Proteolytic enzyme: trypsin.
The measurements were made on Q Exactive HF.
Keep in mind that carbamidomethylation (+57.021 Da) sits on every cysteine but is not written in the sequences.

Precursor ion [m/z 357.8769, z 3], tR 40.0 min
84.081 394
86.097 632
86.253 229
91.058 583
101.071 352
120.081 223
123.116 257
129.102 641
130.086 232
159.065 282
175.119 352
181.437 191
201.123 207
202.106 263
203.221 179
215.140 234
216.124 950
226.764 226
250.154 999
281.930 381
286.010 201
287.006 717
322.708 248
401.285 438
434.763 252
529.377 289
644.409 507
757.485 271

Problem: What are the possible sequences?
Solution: ANELDKLLR
Estimated confidence: confident
Lower-ranked matches: -

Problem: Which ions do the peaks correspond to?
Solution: 84.081 = imm. K-NH3 | 86.097 = imm. L/I | 175.119 = y1 | 322.708 = y5^2 | 401.285 = y3 | 434.763 = y7-H2O^2 | 529.377 = y4 | 644.409 = y5 | 757.485 = y6

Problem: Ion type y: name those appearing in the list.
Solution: y1, y3, y4, y5 and y6.